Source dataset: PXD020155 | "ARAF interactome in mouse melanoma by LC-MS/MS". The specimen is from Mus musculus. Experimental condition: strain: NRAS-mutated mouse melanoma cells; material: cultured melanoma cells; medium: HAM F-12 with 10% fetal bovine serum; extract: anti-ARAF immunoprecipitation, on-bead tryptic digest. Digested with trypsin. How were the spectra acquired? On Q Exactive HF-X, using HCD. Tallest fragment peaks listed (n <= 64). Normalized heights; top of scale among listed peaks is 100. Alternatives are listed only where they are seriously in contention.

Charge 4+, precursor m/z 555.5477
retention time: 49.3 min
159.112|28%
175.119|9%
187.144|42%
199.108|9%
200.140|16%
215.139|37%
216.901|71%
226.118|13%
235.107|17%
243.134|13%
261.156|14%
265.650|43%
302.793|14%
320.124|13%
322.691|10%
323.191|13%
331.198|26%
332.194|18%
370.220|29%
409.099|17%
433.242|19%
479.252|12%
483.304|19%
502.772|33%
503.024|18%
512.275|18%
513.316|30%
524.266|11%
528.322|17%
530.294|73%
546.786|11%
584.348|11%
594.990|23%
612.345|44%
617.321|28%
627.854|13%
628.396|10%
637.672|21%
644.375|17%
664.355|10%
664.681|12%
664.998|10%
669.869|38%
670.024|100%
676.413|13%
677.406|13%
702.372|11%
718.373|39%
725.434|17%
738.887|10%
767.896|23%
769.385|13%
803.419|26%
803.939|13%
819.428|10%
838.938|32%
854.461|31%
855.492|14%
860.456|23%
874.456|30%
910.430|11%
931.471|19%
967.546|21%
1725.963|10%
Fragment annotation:
- y5, 530.294
- b5, 612.345
- y5^2+, 265.650
- y7, 718.373
- b11^2+, 669.869
- b7, 854.461
- b3, 370.220
- y6, 617.321
- b8, 967.546
- y4, 433.242
- b4, 483.304
- y5-H2O, 512.275
- b6, 725.434
- a5, 584.348
Possible identities:
* RNVLELEIKQDYTSPGTQK [confident, 99%]
Modified residues: none | Calculated mass: 2218.1594 Da | Precursor error: +1.1 ppm | Share of listed intensity explained: 30% | Backbone bonds with an ion: 11 of 18 | Protein: Transcription initiation factor TFIID subunit 2 (Taf2, Q8C176) | Protein's organism: Mus musculus | Residues the ladder does not order: R1-V3, K9-D11, G16-K19